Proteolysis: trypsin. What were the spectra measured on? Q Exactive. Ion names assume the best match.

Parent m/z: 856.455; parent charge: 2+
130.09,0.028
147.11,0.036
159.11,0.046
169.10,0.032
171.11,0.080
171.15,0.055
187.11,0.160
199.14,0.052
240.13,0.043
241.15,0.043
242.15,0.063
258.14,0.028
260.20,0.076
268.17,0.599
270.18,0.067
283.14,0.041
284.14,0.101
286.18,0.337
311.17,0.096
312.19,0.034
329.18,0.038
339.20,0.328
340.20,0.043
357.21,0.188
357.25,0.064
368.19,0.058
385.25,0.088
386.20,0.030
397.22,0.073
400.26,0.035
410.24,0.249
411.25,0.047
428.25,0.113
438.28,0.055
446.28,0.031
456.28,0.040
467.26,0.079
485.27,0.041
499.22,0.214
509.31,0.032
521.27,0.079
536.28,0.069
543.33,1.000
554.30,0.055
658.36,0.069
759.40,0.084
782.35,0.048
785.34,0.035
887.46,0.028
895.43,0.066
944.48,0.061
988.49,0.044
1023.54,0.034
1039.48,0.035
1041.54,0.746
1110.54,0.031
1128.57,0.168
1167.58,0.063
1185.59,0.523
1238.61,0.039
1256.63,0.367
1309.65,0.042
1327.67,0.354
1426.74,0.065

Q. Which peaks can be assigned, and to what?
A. 130.09 (y1-NH3) | 147.11 (y1) | 159.11 (a2) | 169.10 (b2-H2O) | 171.11 (int VA) | 171.15 (int VV-CO) | 187.11 (b2) | 199.14 (int VV) | 242.15 (int VAA) | 260.20 (y2) | 268.17 (b3-H2O) | 270.18 (int VVA) | 283.14 (int PGQ) | 284.14 (int PW) | 286.18 (b3) | 357.21 (int SVVA) | 357.25 (a4) | 385.25 (b4) | 397.22 (int PWL) | 438.28 (b5-H2O) | 446.28 (y3) | 456.28 (b5) | 499.22 (int PGQTD) | 509.31 (b6-H2O) | 521.27 (y9++) | 543.33 (y4) | 658.36 (y5) | 759.40 (y6) | 887.46 (y7) | 944.48 (y8) | 1041.54 (y9) | 1128.57 (y10) | 1167.58 (y11-H2O) | 1185.59 (y11) | 1238.61 (y12-H2O) | 1256.63 (y12) | 1309.65 (y13-H2O) | 1327.67 (y13) | 1426.74 (y14)

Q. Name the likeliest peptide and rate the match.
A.
* VSVVAAGSPGQTDPWLK	high, 99%

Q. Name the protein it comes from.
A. Branched-chain amino acid ABC transporter, amino acid-binding protein (FRAAL3527, Q0RJZ0), residues 149 to 165.

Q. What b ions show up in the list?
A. b2, b3, b4 and b5.